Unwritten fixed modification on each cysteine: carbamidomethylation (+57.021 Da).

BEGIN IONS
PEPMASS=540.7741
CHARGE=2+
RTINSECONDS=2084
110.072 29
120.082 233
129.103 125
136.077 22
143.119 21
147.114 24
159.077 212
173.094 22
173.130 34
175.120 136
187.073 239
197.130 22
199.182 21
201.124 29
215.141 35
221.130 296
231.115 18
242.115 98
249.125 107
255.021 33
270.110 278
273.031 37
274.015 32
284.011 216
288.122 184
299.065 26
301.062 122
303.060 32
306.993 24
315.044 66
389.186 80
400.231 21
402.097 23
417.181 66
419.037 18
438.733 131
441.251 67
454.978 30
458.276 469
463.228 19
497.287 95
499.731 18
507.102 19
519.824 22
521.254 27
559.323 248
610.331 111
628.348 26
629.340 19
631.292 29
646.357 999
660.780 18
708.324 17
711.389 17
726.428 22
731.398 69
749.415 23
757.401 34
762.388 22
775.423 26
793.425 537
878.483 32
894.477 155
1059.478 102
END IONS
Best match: DATFSTPSVR (high)
Calculated mass: 1079.5247 Da; Error: +8.2 ppm; Intensity explained: 70%; Cleavages seen: 6 of 9; Measured neutral mass: 1079.534 Da
Marked peaks:
175.120,y1
458.276,y4
559.323,y5
646.357,y6
793.425,y7
894.477,y8
187.073,b2
288.122,b3
441.251,y4-NH3
628.348,y6-H2O
775.423,y7-H2O
438.733,y8-H2O++
270.110,b3-H2O
417.181,b4-H2O
159.077,a2
173.094,internal AT
221.130,internal TF-CO
231.115,internal TF-H2O
249.125,internal TF
120.082,imm(F)

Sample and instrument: The material is from Homo sapiens. Proteins were digested with trypsin. Dissociation method: HCD.